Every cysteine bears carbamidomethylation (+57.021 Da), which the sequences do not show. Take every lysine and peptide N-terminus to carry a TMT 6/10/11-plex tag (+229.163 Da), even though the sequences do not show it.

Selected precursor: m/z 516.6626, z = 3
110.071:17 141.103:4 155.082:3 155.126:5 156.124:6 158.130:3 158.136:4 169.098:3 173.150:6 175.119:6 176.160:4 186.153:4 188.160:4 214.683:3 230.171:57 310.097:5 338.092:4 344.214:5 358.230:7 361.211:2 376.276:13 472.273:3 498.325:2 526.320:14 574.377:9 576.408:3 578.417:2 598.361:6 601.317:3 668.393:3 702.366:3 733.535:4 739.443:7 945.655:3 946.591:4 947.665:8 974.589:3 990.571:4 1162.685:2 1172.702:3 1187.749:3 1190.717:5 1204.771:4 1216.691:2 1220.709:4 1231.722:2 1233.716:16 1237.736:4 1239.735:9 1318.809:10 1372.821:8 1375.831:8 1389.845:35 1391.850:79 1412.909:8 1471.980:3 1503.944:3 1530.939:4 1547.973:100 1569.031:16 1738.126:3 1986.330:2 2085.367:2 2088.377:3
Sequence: NQETIKK [0.90]
Formula: C60[13C]12H125N14[15N]3O19
Precursor error: +0.5 ppm
Bond coverage: 6 of 6
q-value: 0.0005
From protein: ATP-dependent RNA helicase DDX50 (DDX50, Q9BQ39)
Position in protein: 202-208
Residues the ladder does not order: none
Peaks accounted for:
m/z 230.171: whole tag
m/z 344.214: b1
m/z 376.276: y1
m/z 472.273: b2
m/z 601.317: b3
m/z 702.366: b4
m/z 733.535: y2
m/z 947.665: y4
m/z 1172.702: b6
m/z 1187.749: y6-17
m/z 1204.771: y6
m/z 1547.973: precursor

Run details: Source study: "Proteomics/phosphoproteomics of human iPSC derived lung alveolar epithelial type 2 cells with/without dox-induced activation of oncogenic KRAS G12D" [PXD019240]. Origin (species): Homo sapiens. Sample conditions: strain: iPSC line with NKX2-1 GFP and SFTPC tdTomato reporters; material: iPSC-derived alveolar epithelial type 2 cells; genotype: doxycycline-inducible KRAS G12D in AAVS1; extract: whole proteome; tmt mix: doxycycline vs vehicle. Protease: trypsin. What were the spectra measured on? Q Exactive HF-X. The software merged each recognised isotope cluster into one peak at charge 1.